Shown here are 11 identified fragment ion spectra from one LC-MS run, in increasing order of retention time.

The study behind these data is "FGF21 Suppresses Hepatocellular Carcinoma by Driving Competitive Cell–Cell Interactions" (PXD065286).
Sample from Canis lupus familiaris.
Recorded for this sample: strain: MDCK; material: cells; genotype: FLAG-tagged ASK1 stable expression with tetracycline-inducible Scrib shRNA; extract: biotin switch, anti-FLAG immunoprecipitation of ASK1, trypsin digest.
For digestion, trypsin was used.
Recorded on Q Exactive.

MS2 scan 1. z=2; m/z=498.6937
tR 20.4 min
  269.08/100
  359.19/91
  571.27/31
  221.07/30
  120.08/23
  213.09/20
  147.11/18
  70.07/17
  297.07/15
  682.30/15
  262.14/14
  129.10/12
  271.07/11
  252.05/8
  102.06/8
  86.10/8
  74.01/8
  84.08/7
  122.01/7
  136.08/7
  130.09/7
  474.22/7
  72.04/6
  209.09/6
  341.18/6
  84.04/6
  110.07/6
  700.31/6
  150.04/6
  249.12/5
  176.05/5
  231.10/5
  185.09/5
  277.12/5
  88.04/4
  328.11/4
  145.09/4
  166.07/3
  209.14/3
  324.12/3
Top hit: C[+45.9877]FEPDPDK
Assignment confidence: 90%
Identified fragments: y1 = 147.11 | y2 = 262.14 | y3 = 359.19 | y4 = 474.22 | y5 = 571.27 | y6 = 700.31 | b2 = 297.07 | y1-H2O = 129.10 | y1-NH3 = 130.09 | y3-H2O = 341.18 | y6-H2O = 682.30 | a1 = 122.01 | a2 = 269.08 | int PD-CO = 185.09 | int PD = 213.09 | int FE-CO = 249.12 | int FE = 277.12 | int DPD = 328.11 | imm P = 70.07 | imm E-H2O = 84.04 | imm K-NH3 = 84.08 | imm D = 88.04 | imm E = 102.06 | imm F = 120.08

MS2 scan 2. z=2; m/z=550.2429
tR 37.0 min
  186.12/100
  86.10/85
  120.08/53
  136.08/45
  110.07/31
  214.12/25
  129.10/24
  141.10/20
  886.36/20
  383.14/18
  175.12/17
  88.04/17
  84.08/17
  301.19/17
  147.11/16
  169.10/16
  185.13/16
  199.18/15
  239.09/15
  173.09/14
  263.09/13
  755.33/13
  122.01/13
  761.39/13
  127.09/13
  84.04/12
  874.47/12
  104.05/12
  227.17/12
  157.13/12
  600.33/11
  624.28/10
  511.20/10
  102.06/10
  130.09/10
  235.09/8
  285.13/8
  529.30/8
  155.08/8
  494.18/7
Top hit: NVMMIQSC[+45.9877]K
Assignment confidence: 90%
Identified fragments: y1 = 147.11 | y3 = 383.14 | y4 = 511.20 | y5 = 624.28 | y6 = 755.33 | y7 = 886.36 | b2 = 214.12 | y1-H2O = 129.10 | y1-NH3 = 130.09 | y4-NH3 = 494.18 | a2 = 186.12 | int MM-CO = 235.09 | int MM = 263.09 | imm Q-NH3 = 84.04 | imm K-NH3 = 84.08 | imm L/I = 86.10 | imm M = 104.05

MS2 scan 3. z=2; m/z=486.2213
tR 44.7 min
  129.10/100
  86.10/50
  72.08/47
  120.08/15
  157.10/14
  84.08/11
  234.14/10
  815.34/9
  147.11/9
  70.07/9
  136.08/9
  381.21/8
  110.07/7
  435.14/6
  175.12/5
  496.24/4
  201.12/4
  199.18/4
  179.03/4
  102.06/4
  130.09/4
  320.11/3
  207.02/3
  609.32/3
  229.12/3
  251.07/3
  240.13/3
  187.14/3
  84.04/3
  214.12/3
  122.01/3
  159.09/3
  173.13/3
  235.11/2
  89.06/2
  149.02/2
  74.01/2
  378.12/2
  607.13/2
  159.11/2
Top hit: GVGC[+45.9877]LDFSK
Assignment confidence: 90%
Identified fragments: y1 = 147.11 | y2 = 234.14 | y3 = 381.21 | y4 = 496.24 | y5 = 609.32 | y7 = 815.34 | b2 = 157.10 | b3 = 214.12 | y1-NH3 = 130.09 | a2 = 129.10 | int GC[+45.9877]-CO = 179.03 | int LD-CO = 201.12 | int GC[+45.9877] = 207.02 | int LD = 229.12 | int FS = 235.11 | int GC[+45.9877]L = 320.11 | int C[+45.9877]LD = 378.12 | int GC[+45.9877]LD = 435.14 | imm V = 72.08 | imm K-NH3 = 84.08 | imm L/I = 86.10 | imm F = 120.08

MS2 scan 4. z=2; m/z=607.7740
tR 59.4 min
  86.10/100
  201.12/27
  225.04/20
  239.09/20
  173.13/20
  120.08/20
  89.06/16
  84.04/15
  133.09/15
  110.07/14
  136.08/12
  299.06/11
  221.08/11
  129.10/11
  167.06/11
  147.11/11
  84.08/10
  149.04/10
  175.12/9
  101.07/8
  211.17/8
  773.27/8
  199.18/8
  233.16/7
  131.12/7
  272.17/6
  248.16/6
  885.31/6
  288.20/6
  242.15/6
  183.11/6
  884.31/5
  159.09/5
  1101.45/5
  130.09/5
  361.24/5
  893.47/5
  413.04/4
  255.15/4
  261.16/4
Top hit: LSLQNC[+45.9877]C[+45.9877]LTK
Assignment confidence: 90%
Identified fragments: y1 = 147.11 | y2 = 248.16 | y3 = 361.24 | y6 = 773.27 | y9 = 1101.45 | b2 = 201.12 | y1-H2O = 129.10 | y1-NH3 = 130.09 | y7-NH3 = 884.31 | b2-H2O = 183.11 | a2 = 173.13 | int LQ = 242.15 | int NC[+45.9877]C[+45.9877] = 413.04 | imm Q-NH3 = 84.04 | imm K-NH3 = 84.08 | imm L/I = 86.10 | imm Q = 101.07 | y7-NH3 isotope = 885.31

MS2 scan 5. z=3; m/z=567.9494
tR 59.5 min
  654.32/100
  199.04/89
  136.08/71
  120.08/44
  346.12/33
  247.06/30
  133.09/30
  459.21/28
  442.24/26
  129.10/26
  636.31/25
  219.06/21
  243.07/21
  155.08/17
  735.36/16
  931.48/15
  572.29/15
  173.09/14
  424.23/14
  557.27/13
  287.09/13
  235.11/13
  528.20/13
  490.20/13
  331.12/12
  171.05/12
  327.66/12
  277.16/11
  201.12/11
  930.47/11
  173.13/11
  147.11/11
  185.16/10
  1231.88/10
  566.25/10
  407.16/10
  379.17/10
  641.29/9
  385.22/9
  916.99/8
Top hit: EAPC[+45.9877]VLIYIPDGHTK
Assignment confidence: 90%
Identified fragments: y1 = 147.11 | y3 = 385.22 | y4 = 442.24 | y5 = 557.27 | y6 = 654.32 | y6++ = 327.66 | y8 = 930.47 | y1-H2O = 129.10 | y4-H2O = 424.23 | y6-H2O = 636.31 | b5-H2O = 528.20 | b6-H2O = 641.29 | a2 = 173.09 | int PC[+45.9877]V = 346.12 | int PDGH = 407.16 | int PC[+45.9877]VL = 459.21 | int PC[+45.9877]VLI = 572.29 | imm Y = 136.08

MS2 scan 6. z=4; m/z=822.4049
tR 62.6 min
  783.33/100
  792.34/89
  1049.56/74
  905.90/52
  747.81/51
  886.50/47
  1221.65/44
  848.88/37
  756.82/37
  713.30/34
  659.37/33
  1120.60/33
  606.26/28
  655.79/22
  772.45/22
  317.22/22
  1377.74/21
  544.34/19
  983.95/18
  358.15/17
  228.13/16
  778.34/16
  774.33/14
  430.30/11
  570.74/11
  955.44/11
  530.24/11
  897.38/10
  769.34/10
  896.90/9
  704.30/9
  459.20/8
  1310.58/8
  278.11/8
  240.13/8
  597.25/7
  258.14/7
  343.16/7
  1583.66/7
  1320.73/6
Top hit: YGHTAGEATHDAVDSAINVGVTAYNIDNIGIK
Assignment confidence: 99%
Identified fragments: y3 = 317.22 | y4 = 430.30 | y5 = 544.34 | y6 = 659.37 | y7 = 772.45 | y8 = 886.50 | y9 = 1049.56 | y10 = 1120.60 | y11 = 1221.65 | y12 = 1320.73 | y13 = 1377.74 | b3 = 358.15 | b4 = 459.20 | b5 = 530.24 | b11++ = 570.74 | b12++ = 606.26 | b13 = 1310.58 | b13++ = 655.79 | b14++ = 713.30 | b15++ = 756.82 | b16 = 1583.66 | b16++ = 792.34 | b17++ = 848.88 | b18++ = 905.90 | b19++ = 955.44 | b20++ = 983.95 | b12-H2O++ = 597.25 | b14-H2O++ = 704.30 | b15-H2O++ = 747.81 | b16-H2O++ = 783.33 | b18-H2O++ = 896.90 | b18-NH3++ = 897.38 | int IN = 228.13 | int GVT-H2O = 240.13 | int GVT = 258.14 | int YN = 278.11 | int NID = 343.16

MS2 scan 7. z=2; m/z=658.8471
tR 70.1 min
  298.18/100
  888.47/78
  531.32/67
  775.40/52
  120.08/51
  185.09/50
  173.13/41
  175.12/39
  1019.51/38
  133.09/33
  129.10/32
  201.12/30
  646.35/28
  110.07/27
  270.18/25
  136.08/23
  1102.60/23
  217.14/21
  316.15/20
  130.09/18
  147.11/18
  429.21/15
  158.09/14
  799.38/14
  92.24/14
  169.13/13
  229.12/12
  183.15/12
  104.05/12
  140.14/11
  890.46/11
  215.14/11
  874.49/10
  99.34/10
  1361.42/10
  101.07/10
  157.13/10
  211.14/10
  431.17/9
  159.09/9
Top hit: [+42.0106]-AALMLEDGSVLR
Assignment confidence: 99%
Identified fragments: y1 = 175.12 | y5 = 531.32 | y6 = 646.35 | y7 = 775.40 | y8 = 888.47 | y9 = 1019.51 | b2 = 185.09 | b3 = 298.18 | b4 = 429.21 | y1-NH3 = 158.09 | a3 = 270.18 | imm M = 104.05

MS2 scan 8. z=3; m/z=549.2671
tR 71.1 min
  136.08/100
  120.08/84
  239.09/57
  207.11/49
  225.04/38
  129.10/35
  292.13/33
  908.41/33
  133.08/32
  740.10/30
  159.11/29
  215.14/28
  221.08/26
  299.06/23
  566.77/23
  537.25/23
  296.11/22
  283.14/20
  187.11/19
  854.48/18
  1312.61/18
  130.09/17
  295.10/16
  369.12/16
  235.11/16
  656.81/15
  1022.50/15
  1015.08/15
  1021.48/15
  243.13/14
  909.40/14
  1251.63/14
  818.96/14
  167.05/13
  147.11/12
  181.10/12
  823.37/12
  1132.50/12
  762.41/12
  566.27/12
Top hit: VSFYQLSHFLQC[+45.9877]K
Assignment confidence: 90%
Identified fragments: y1 = 147.11 | y2 = 296.11 | y4 = 537.25 | y7 = 908.41 | y8 = 1021.48 | y10 = 1312.61 | y10++ = 656.81 | b2 = 187.11 | y1-H2O = 129.10 | y1-NH3 = 130.09 | y9-H2O++ = 566.27 | y9-NH3++ = 566.77 | a2 = 159.11 | int SF-CO = 207.11 | int SF = 235.11 | int YQ = 292.13 | imm F = 120.08 | imm Y = 136.08

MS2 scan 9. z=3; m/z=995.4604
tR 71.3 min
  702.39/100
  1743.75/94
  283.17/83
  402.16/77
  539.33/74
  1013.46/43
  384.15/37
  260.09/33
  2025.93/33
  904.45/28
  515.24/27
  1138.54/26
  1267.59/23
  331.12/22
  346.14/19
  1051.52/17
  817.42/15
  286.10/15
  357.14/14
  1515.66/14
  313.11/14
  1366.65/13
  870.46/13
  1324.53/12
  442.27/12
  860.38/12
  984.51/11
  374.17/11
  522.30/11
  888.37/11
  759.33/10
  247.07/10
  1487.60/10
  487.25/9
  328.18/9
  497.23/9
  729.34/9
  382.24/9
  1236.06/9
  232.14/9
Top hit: SGDAAIVDMVPGKPMC[+45.9877]VESFSDYPPLGR
Assignment confidence: 90%
Identified fragments: y2 = 232.14 | y4 = 442.27 | y5 = 539.33 | y6 = 702.39 | y7 = 817.42 | y8 = 904.45 | y9 = 1051.52 | y10 = 1138.54 | y11 = 1267.59 | y12 = 1366.65 | y13 = 1515.66 | y15 = 1743.75 | y18 = 2025.93 | y18++ = 1013.46 | b3 = 260.09 | b4 = 331.12 | b5 = 402.16 | b6 = 515.24 | b8 = 729.34 | b9 = 860.38 | y5-NH3 = 522.30 | b4-H2O = 313.11 | b5-H2O = 384.15 | b6-H2O = 497.23 | a5 = 374.17 | a6 = 487.25 | int DM = 247.07 | int PGK = 283.17 | int IVD = 328.18 | int VDM = 346.14 | int VPGK = 382.24

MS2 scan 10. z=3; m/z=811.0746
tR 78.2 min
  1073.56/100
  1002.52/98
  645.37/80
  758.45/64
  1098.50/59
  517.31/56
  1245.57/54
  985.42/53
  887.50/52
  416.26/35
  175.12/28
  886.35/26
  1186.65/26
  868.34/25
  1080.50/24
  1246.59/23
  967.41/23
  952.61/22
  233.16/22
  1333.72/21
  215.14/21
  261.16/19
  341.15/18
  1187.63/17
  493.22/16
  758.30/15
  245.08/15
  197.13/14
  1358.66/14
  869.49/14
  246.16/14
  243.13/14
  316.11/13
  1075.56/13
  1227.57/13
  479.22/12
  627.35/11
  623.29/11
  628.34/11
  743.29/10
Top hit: ELC[+45.9877]TQHQVLFIADEIQTGLAR
Assignment confidence: 90%
Identified fragments: y1 = 175.12 | y2 = 246.16 | y4 = 416.26 | y5 = 517.31 | y6 = 645.37 | y7 = 758.45 | y8 = 887.50 | y9 = 1002.52 | y10 = 1073.56 | y11 = 1186.65 | y12 = 1333.72 | b2 = 243.13 | b6 = 758.30 | b7 = 886.35 | b8 = 985.42 | b8++ = 493.22 | b9 = 1098.50 | b10 = 1245.57 | b10++ = 623.29 | b11 = 1358.66 | y6-H2O = 627.35 | y6-NH3 = 628.34 | y8-H2O = 869.49 | b7-H2O = 868.34 | b8-H2O = 967.41 | b9-H2O = 1080.50 | b10-H2O = 1227.57 | a2 = 215.14 | int LF-CO = 233.16 | int DE = 245.08 | int LF = 261.16 | int ADE = 316.11

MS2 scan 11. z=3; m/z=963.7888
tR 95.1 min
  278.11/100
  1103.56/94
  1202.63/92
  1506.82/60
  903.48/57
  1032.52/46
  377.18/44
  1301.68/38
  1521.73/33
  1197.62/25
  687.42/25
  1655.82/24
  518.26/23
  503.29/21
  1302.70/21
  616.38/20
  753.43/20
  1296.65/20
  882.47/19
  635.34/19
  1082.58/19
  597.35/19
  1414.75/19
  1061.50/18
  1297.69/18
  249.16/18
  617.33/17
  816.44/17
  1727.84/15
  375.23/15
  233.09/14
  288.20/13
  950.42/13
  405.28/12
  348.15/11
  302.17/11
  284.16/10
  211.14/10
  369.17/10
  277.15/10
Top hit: YNVYPTYDFAC[+45.9877]PIVDSIEGVTHALR
Assignment confidence: 90%
Identified fragments: y2 = 288.20 | y5 = 597.35 | y7 = 753.43 | y8 = 882.47 | y10 = 1082.58 | y11 = 1197.62 | y14 = 1506.82 | y15 = 1655.82 | b2 = 278.11 | b3 = 377.18